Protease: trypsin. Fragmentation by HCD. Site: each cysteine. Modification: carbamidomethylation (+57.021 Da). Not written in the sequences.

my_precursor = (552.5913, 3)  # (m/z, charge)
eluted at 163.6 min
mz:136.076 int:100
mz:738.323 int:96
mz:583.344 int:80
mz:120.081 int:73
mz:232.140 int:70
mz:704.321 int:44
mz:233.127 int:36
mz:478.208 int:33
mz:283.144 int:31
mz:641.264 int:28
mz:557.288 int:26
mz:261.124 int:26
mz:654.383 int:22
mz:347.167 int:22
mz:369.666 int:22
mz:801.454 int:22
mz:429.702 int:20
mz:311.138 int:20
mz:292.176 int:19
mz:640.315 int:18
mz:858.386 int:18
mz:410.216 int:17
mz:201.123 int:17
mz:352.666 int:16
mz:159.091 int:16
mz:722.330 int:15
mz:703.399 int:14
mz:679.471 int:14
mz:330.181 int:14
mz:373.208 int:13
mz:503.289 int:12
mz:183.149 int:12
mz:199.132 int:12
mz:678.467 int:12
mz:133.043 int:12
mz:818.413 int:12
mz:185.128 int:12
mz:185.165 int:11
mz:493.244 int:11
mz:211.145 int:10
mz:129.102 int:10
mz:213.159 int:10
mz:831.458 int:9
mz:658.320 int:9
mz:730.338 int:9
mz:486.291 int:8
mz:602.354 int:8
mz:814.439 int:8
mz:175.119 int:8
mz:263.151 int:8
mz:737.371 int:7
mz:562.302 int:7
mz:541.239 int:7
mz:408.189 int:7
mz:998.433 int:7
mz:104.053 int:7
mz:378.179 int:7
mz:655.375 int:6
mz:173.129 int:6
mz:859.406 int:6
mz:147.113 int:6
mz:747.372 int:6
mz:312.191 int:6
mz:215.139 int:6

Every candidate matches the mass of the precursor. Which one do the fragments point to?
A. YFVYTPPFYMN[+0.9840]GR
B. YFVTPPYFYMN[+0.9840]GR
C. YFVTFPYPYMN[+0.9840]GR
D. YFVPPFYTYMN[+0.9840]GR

Candidate C. A count of matched b and y ions gives 6 for A, 6 for B, 9 for C and 6 for D.

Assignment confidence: very high
Peak labels:
y1: 175.12
y2: 232.14
y3: 347.17
y4: 478.21
y6: 738.32
y6^2+: 369.67
y8: 998.43
b2: 311.14
b5: 658.32
b4-H2O: 493.24
b5-H2O: 640.32
b6-H2O: 737.37
a2: 283.14
VT-CO internal: 173.13
VT internal: 201.12
PY-CO internal: 233.13
PY internal: 261.12
FPY internal: 408.19
imm(M): 104.05
imm(F): 120.08
imm(Y): 136.08